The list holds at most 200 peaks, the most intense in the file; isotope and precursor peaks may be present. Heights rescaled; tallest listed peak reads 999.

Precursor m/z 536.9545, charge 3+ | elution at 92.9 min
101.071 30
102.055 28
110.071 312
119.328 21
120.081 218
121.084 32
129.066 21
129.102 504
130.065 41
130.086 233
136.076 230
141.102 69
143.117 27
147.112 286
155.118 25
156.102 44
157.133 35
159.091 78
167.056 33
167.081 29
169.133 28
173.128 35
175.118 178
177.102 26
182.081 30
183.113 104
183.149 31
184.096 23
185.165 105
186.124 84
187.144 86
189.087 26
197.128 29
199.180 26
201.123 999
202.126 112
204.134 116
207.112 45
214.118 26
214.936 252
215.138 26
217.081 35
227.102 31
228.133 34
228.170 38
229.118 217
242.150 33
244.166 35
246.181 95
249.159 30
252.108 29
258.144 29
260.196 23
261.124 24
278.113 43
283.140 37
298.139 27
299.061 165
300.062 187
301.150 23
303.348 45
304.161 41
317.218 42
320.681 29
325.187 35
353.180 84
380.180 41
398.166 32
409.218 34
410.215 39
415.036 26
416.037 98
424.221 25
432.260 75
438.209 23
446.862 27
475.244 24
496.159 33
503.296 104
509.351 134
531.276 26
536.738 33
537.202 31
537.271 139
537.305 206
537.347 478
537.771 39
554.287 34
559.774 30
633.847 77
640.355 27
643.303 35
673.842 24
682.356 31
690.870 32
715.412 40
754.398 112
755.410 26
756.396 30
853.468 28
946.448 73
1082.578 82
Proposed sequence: DINGKDLVNHAWVK, 99%
Calculated mass: 1607.8420 Da
Mass error: -0.2 ppm
Share of listed intensity explained: 41%
Cleavages seen: 10 of 13
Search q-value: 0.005
Neutral mass: 1607.842 Da
Cleavage: one end was not made by the enzyme
Residues whose order the peaks leave open: D1-I2, G4-D6
Matched peaks: immonium H 110.071, y1-H2O 129.102, y1-NH3 130.086, y1 147.112, immonium W 159.091, a2 201.123, a2+i 202.126, y2-H2O 228.170, b2 229.118, y2 246.181, internal-GKD 301.150, y5^2 320.681, y3 432.260, y4 503.296, precursor-NH3^3 531.276, y11^2 633.847, y5 640.355, b6 643.303, y12-NH3^2 682.356, y12^2 690.870, y6 754.398, y7 853.468

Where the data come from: Conditions of this sample: organism: microbial mat metagenome (Epsilon- and Gammaproteobacteria); material: filamentous microbial biofilm; setting: shallow-water marine gas vent, about 3 m depth; extract: total protein, Laemmli buffer and urea, in-gel trypsin digest; method: label-free nanoLC-MS/MS, C18, Q Exactive HF, data-dependent acquisition. The digestion used trypsin.